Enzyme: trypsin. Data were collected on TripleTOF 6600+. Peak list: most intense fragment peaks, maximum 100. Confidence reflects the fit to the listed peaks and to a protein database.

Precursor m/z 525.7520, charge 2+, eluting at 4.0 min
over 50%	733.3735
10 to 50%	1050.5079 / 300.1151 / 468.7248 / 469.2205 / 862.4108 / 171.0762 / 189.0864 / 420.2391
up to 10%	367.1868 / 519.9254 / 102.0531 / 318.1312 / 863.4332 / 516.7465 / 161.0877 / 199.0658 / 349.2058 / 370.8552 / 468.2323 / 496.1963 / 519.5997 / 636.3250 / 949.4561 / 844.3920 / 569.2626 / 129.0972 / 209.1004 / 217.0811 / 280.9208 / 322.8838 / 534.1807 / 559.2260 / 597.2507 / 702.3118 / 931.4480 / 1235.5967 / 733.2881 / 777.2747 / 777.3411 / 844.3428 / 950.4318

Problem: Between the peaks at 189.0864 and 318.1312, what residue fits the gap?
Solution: The observed gap, 129.0448, agrees with the residue mass of glutamate (E), 129.0426.

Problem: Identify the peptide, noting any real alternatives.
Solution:
#1 TSEPSEATTK (prob. 99%)

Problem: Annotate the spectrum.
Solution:
349.2058: y3
420.2391: y4
636.3250: y6
733.3735: y7
367.1868: y7 2+
862.4108: y8
949.4561: y9
189.0864: b2
318.1312: b3
844.3920: y8-H2O
931.4480: y9-H2O
171.0762: b2-H2O
300.1151: b3-H2O
516.7465: p-H2O 2+
217.0811: internal SE
102.0531: imm E

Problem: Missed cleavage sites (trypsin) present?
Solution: None.

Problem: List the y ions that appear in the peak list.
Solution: y3, y4, y6, y7, y8 and y9.